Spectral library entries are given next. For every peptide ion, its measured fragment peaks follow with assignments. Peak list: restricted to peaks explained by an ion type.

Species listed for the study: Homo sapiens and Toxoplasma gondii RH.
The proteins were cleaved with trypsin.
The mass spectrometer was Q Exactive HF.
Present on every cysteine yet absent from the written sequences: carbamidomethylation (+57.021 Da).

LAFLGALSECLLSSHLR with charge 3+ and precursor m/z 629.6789
```
(120.081,54) <immonium F>
(157.134,23) <a2+>
(175.119,13) <y1+>
(185.129,36) <b2+>
(233.165,34) <FL-CO internal>
(242.150,31) <LGA internal>
(261.160,11) <FL internal>
(318.183,22) <FLG internal>
(332.197,55) <b3+>
(377.113,15) <SEC internal>
(389.219,19) <AFLG internal>
(425.263,31) <y3+>
(490.200,12) <LSEC internal>
(493.267,14) <y8++>
(512.295,93) <y4+>
(573.341,14) <b6+>
(581.311,20) <y5-H2O+>
(599.327,341) <y5+>
(601.302,58) <y10++>
(657.845,48) <y11++>
(693.372,27) <y12++>
(712.412,410) <y6+>
(721.872,99) <y13++>
(825.497,239) <y7+>
(985.527,567) <y8+>
(1096.551,60) <y9-H2O+>
(1114.568,418) <y9+>
(1183.586,92) <y10-H2O+>
(1201.602,999) <y10+>
(1314.686,160) <y11+>
(1442.744,245) <y13+>
```
ID confidence: confident

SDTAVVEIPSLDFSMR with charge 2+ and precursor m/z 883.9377
```
(120.081,28) <immonium F>
(175.120,29) <y1+>
(272.163,19) <TAV internal>
(286.104,21) <b3-H2O+>
(304.114,17) <b3+>
(357.140,55) <b4-H2O+>
(375.152,40) <b4+>
(446.224,18) <a5+>
(456.210,23) <b5-H2O+>
(474.222,66) <b5+>
(540.261,116) <y4+>
(935.427,64) <y8-NH3+>
(952.457,999) <y8+>
(1065.544,310) <y9+>
(1194.581,563) <y10+>
(1293.662,680) <y11+>
```
ID confidence: confident

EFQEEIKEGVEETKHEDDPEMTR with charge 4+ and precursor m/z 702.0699
```
(175.119,39) <y1+>
(249.124,74) <a2+>
(259.106,39) <b2-H2O+>
(387.165,131) <b3-H2O+>
(407.207,66) <y3+>
(516.211,49) <b4-H2O+>
(536.251,62) <y4+>
(565.233,283) <y9++>
(615.294,42) <y5-H2O+>
(633.303,999) <y5+>
(645.260,55) <b5-H2O+>
(677.309,208) <y17+++>
(679.809,87) <y11++>
(715.004,81) <y18+++>
(735.323,67) <y12-H2O++>
(744.327,61) <y12++>
(748.333,153) <y6+>
(799.851,131) <y13-H2O++>
(808.848,265) <y13++>
(858.380,40) <y14++>
(863.359,196) <y7+>
(886.897,449) <y15++>
(942.422,188) <y16-H2O++>
(951.416,385) <y16++>
(1015.476,462) <y17++>
(1072.501,158) <b9-H2O+>
(1129.465,645) <y9+>
```
ID confidence: confident